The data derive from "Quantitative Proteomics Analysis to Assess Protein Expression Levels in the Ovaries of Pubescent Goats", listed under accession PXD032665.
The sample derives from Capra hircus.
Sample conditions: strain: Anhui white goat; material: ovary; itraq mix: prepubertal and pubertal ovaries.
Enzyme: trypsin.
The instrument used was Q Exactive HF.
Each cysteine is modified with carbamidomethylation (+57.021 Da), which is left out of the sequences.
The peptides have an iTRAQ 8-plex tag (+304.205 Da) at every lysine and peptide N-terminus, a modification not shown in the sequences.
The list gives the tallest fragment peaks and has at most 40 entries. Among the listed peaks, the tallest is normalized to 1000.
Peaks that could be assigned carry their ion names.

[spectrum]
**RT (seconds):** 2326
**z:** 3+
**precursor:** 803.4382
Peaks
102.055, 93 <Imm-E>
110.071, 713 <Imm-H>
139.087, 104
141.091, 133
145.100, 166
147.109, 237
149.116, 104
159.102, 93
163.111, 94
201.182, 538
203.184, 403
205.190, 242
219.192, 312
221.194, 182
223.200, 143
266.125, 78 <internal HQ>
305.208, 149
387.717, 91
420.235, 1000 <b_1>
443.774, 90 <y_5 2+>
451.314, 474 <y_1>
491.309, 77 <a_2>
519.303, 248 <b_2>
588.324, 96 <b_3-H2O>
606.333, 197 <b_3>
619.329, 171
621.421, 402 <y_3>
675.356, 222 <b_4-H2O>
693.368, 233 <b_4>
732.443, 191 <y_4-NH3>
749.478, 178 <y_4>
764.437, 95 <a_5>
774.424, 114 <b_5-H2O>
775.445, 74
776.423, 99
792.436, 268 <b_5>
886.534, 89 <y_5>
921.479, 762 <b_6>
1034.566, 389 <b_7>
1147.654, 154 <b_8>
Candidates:
#1 DVSSVELLM[Oxidation]NNHQGIK | 0.99
Elemental formula: C89[13C]14H174N28[15N]2O33S | Calculated mass: 2407.2991 Da | Error: -2.6 ppm | Share of listed intensity explained: 65% | Bond coverage: 12 of 15 | Protein match: Spectrin beta chain (SPTBN1, A0A8C2XT25) | Species: Capra hircus | Observed mass: 2407.293 Da | Order taken from the database: M9-N11, G14-I15